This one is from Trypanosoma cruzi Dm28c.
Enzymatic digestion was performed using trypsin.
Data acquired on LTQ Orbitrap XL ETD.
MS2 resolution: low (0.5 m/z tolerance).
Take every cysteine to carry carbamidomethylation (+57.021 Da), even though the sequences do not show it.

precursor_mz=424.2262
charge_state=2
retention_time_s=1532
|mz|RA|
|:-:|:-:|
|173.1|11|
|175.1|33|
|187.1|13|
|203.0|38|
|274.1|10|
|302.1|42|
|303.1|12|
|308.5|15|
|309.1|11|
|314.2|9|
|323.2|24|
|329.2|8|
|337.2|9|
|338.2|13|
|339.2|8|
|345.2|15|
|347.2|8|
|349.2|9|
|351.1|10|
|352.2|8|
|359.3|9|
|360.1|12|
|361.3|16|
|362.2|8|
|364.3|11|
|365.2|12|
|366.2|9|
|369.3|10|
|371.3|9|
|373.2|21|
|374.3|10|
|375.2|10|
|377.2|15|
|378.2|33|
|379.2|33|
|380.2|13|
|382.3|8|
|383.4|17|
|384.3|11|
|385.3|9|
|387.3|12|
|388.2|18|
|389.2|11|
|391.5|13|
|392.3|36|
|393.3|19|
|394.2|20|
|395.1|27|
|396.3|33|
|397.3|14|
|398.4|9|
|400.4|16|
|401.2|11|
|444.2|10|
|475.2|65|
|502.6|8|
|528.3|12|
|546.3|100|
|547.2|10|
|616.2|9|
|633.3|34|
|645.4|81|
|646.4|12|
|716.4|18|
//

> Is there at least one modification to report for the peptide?
Negative.

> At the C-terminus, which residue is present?
R, arginine.

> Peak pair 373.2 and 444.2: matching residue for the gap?
Peak-to-peak difference 71.0; matches alanine (A), residue mass 71.0.

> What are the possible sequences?
MAVAATQR
How sure: 99%

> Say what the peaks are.
| m/z | ion |
|---|---|
| 175.1 | y1 |
| 303.1 | y2 |
| 475.2 | y4 |
| 546.3 | y5 |
| 645.4 | y6 |
| 716.4 | y7 |
| 203.0 | b2 |
| 302.1 | b3 |
| 373.2 | b4 |
| 444.2 | b5 |
| 547.2 | y5+i |
| 646.4 | y6+i |

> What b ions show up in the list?
b2, b3, b4 and b5.

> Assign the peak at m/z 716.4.
Identity of m/z 716.4: y7 - the last 7 residues (AVAATQR), charge 1+.